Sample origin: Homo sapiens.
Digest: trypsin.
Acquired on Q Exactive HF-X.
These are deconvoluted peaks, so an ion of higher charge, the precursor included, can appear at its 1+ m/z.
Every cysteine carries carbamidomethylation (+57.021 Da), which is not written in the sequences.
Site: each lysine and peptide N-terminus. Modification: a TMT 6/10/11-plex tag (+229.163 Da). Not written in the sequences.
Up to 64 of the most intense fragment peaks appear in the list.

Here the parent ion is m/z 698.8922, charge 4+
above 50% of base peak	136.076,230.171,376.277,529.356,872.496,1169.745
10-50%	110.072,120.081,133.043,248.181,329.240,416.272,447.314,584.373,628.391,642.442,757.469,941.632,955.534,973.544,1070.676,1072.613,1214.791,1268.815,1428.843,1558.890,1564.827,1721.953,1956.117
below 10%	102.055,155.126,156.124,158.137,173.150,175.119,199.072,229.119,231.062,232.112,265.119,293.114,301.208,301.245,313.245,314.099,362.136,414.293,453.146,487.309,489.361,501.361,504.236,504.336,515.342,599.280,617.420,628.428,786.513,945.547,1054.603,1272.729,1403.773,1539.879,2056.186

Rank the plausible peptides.
1) VSLLDDTVYECVVEKHAK - confident

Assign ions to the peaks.
y1 +K 376.277
y2 +A 447.314
y3 +H 584.373
y4 +K 941.632
y5 +E 1070.676
y6 +V 1169.745
y7 +V 1268.815
y8 +C 1428.843
b1 +V 329.240
b2 +S 416.272
b3 +L 529.356
b4 +L 642.442
b5 +D 757.469
b6 +D 872.496
b7 +T 973.544
b8 +V 1072.613
y9-H2O 1539.879
b7-H2O 955.534
b8-H2O 1054.603
a1 301.245
a3 501.361
a7 945.547
int. LD 229.119
int. DD 231.062
int. YE-CO 265.119
int. YE 293.114
int. YEC 453.146
int. EK 487.309
E immonium 102.055
H immonium 110.072
C(cam) immonium 133.043
Y immonium 136.076
whole tag 230.171

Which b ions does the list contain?
b1, b2, b3, b4, b5, b6, b7 and b8.